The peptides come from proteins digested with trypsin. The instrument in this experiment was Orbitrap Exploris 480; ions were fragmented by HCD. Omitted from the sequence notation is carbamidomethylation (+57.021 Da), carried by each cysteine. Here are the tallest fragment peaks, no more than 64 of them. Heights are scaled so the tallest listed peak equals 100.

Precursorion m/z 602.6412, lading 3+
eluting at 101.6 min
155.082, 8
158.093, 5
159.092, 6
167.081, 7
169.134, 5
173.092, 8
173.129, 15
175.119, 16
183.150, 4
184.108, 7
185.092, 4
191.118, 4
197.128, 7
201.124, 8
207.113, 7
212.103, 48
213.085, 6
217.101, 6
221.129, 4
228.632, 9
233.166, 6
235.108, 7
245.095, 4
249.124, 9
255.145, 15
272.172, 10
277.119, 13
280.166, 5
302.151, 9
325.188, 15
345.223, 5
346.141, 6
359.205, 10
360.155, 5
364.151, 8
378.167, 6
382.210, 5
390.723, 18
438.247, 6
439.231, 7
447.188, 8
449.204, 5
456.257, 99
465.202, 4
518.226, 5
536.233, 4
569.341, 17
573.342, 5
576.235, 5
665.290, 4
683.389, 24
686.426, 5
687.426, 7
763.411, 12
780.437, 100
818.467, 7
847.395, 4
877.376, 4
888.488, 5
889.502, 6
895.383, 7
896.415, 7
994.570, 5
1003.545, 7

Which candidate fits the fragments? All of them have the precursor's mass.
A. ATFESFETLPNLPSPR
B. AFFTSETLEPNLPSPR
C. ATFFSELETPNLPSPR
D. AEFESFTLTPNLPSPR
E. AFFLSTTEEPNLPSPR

Best fit: A
b and y ions matched to peaks: 13 for A, 9 for B, 10 for C, 10 for D and 9 for E.

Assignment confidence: confident, 99%
Matched peaks: 175.119 (y1), 272.172 (y2), 359.205 (y3), 456.257 (y4), 228.632 (y4++), 569.341 (y5), 683.389 (y6), 780.437 (y7), 390.723 (y7++), 994.570 (y9), 173.092 (b2), 449.204 (b4), 536.233 (b5), 158.093 (y1-NH3), 255.145 (y2-NH3), 438.247 (y4-H2O), 439.231 (y4-NH3), 763.411 (y7-NH3), 382.210 (y7-NH3++), 155.082 (b2-H2O), 302.151 (b3-H2O), 518.226 (b5-H2O), 665.290 (b6-H2O), 895.383 (b8-H2O), 167.081 (internal PS-H2O), 184.108 (internal PN-CO), 185.092 (internal PS), 207.113 (internal SF-CO), 212.103 (internal PN), 221.129 (internal TF-CO), 235.108 (internal SF), 249.124 (internal TF), 277.119 (internal FE), 325.188 (internal LPN), 346.141 (internal FES-H2O), 360.155 (internal TFE-H2O), 364.151 (internal FES), 378.167 (internal TFE), 465.202 (internal TFES)